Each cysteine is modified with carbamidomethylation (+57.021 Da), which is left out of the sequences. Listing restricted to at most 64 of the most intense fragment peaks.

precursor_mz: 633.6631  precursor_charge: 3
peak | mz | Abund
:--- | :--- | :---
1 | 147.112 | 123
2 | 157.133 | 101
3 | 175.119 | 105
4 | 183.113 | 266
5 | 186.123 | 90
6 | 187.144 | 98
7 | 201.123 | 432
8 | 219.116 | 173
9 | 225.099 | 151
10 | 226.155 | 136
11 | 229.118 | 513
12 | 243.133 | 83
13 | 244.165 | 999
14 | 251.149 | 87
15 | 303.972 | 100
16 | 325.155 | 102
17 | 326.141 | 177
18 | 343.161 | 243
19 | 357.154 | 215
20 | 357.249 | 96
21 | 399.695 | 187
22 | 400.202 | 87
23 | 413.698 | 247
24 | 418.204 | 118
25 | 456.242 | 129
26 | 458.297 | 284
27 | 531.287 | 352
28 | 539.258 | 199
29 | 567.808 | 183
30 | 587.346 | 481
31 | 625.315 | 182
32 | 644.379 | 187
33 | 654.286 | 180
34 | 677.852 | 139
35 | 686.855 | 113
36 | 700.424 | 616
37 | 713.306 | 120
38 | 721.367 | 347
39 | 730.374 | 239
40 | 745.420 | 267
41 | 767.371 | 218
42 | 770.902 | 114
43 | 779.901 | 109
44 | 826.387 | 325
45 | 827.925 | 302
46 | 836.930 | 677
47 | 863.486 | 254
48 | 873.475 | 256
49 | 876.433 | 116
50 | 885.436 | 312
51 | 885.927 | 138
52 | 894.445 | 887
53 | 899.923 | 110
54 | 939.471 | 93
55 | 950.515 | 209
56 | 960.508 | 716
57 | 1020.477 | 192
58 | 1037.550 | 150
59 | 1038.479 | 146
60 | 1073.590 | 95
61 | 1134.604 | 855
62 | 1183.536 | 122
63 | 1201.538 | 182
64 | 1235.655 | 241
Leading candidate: M(+15.99)VSQHNLISGATLINER
How sure: 99%
Modified residues: oxidation on M1; Chemical formula: C79H135N25O27S; Monoisotopic mass: 1897.9680 Da; Error: -0.3 ppm; Matched intensity: 22%; Bond coverage: 9 of 16; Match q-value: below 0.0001; Taxon: Bos taurus; Stretches of unproven order: M1-N6, G10-A11, N15-E16
Fragment ions: 175.119 y1, 418.204 y3, 531.287 y4, 644.379 y5, 745.420 y6, 873.475 y8, 960.508 y9, 1073.590 y10, 713.306 b6, 357.154 b6^2, 826.387 b7, 413.698 b7^2, 939.471 b8, 183.113 b2-CH4SO, 219.116 a2
Likely interfering peptide: LDNVSHTPSSYIETLPK/3 at m/z 634.33, with 147.112 y1, 229.118 b2, 244.165 y2, 343.161 b3, 357.249 y3, 458.297 y4, 700.424 y6, 767.371 b7, 863.486 y7, 950.515 y8, 1037.550 y9, 1038.479 b10, 1134.604 y10, 1235.655 y11

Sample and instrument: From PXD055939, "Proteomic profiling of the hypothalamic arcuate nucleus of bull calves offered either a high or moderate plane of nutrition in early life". The origin of the sample is Bos taurus. The study asks how a high versus moderate plane of nutrition from 2 to 12 weeks of age affects the proteome of the hypothalamic arcuate nucleus in dairy bull calves, in the context of earlier reproductive development. Arcuate nucleus tissue was collected at 12 weeks of age from calves in both diet groups and analysed by label-free proteomics, alongside miRNA and mRNA sequencing. The sample: material: hypothalamic arcuate nucleus. Cleavage enzyme: trypsin. Peptides were fragmented with HCD and the spectra were recorded on Q Exactive HF.